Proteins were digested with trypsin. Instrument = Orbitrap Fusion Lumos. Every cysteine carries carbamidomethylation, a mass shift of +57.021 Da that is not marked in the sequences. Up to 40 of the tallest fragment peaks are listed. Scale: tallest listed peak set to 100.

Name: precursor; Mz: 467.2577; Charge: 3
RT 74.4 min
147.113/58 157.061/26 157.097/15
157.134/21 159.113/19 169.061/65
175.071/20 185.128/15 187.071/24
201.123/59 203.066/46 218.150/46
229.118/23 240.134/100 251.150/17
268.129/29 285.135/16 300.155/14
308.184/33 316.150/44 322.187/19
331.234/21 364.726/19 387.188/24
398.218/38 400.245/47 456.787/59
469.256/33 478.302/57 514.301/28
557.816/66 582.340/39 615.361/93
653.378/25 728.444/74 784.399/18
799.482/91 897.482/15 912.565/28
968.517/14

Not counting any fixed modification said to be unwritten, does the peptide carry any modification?
None.

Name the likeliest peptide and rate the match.
EGVSDLALHFLAK, 99%

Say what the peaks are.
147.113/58[y1] 157.061/26[?] 157.097/15[int. GV]
157.134/21[int. LA-CO] 159.113/19[?] 169.061/65[b2-H2O]
175.071/20[int. SD-CO] 185.128/15[int. LA] 187.071/24[b2]
201.123/59[y2-NH3] 203.066/46[int. SD] 218.150/46[y2]
229.118/23[int. DL] 240.134/100[?] 251.150/17[int. LH]
268.129/29[b3-H2O] 285.135/16[int. HF] 300.155/14[int. DLA]
308.184/33[y5++] 316.150/44[int. SDL] 322.187/19[int. ALH]
331.234/21[y3] 364.726/19[y6++] 387.188/24[int. SDLA]
398.218/38[int. LHF] 400.245/47[y7++] 456.787/59[y8++]
469.256/33[int. ALHF] 478.302/57[y4] 514.301/28[y9++]
557.816/66[y10++] 582.340/39[?] 615.361/93[y5]
653.378/25[?] 728.444/74[y6] 784.399/18[?]
799.482/91[y7] 897.482/15[?] 912.565/28[y8]
968.517/14[?]